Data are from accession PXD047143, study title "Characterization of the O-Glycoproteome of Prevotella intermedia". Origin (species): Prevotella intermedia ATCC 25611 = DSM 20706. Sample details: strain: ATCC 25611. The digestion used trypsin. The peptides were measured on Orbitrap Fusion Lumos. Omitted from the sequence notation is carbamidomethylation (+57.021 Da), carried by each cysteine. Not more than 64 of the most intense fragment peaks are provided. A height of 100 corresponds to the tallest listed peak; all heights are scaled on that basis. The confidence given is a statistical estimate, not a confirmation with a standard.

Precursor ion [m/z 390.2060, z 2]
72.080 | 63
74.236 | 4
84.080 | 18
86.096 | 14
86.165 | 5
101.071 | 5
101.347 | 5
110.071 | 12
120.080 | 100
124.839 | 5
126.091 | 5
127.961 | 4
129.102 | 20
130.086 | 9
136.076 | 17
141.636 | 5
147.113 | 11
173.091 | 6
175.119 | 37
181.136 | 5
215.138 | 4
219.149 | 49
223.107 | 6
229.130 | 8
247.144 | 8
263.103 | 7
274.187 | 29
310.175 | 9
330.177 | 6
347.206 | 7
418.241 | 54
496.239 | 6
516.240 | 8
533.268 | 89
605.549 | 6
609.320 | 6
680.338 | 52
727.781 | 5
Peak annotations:
- 175.119: y1+
- 347.206: y3+
- 418.241: y4+
- 533.268: y5+
- 680.338: y6+
- 247.144: b2+
- 330.177: y3-NH3+
- 516.240: b5-H2O+
- 219.149: a2+
- 173.091: int. AT
- 263.103: int. FD
- 72.080: imm. V
- 120.080: imm. F
Suggested sequence: VFDATAR
P(correct): 0.99
PTMs: none | Elemental formula: C34H54N10O11 | Calculated mass: 778.3974 Da | Intensity explained: 69% | Backbone bonds with an ion: 5 of 6